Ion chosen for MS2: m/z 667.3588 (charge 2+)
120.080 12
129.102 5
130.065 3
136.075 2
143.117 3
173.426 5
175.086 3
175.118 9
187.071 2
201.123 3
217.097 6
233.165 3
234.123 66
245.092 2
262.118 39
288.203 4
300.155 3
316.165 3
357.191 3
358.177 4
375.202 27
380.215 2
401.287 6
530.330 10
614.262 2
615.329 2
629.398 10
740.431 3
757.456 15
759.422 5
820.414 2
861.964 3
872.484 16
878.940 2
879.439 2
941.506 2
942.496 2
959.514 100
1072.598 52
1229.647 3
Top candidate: NFISDQVELIR (0.99)
Formula: C59H96N16O19
Calculated monoisotopic mass: 1332.7038 Da
Error: -0.5 ppm
Share of listed intensity explained: 86%
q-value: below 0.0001
Labelled peaks:
120.080 12 imm. F
129.102 5 ?
130.065 3 ?
136.075 2 ?
143.117 3 ?
173.426 5 ?
175.086 3 ?
175.118 9 y1
187.071 2 ?
201.123 3 IS internal
217.097 6 ?
233.165 3 ?
234.123 66 a2
245.092 2 b2-NH3
262.118 39 b2
288.203 4 y2
300.155 3 ?
316.165 3 ?
357.191 3 b3-H2O
358.177 4 b3-NH3
375.202 27 b3
380.215 2 ?
401.287 6 y3
530.330 10 y4
614.262 2 ?
615.329 2 ?
629.398 10 y5
740.431 3 y6-NH3
757.456 15 y6
759.422 5 ?
820.414 2 ?
861.964 3 ?
872.484 16 y7
878.940 2 ?
879.439 2 ?
941.506 2 y8-H2O
942.496 2 y8-NH3
959.514 100 y8
1072.598 52 y9
1229.647 3 ?

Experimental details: Sample details: material: cell lysate; treatment: vehicle (DMSO); time: 4 h. Peptides were produced with trypsin as the protease. What were the spectra measured on? Orbitrap Fusion.